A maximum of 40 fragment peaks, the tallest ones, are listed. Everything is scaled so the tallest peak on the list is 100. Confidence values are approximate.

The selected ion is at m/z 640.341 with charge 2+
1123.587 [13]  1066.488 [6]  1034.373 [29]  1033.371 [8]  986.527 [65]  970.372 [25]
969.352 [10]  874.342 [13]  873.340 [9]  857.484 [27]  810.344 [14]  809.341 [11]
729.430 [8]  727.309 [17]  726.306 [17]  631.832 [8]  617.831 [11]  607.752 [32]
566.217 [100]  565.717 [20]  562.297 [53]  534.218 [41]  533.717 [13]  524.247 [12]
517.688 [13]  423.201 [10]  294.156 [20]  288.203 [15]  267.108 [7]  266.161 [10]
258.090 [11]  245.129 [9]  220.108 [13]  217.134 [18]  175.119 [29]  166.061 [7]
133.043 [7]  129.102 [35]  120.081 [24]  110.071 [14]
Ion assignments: 175.119 (y1) | 288.203 (y2) | 729.430 (y6) | 857.484 (y7) | 986.527 (y8) | 1123.587 (y9) | 562.297 (y9++) | 294.156 (b2) | 423.201 (b3) | 129.102 (a1) | 266.161 (a2) | 631.832 (precursor-NH3++) | 110.071 (immonium H)
Proposed sequence: [+57.0215]-VHEQQLAEIR, probability 85% or anything else, probability 15%
Calculated monoisotopic mass: 1278.6680 Da | Residues whose order the peaks leave open: Q5-E8

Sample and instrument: Organism(s): Scophthalmus maximus. Sample conditions: material: liver lipid droplets; time: 48 hours post-injection; treatment: PBS injection (control). Enzyme: trypsin. Spectra from Q Exactive HF, fragmentation method HCD.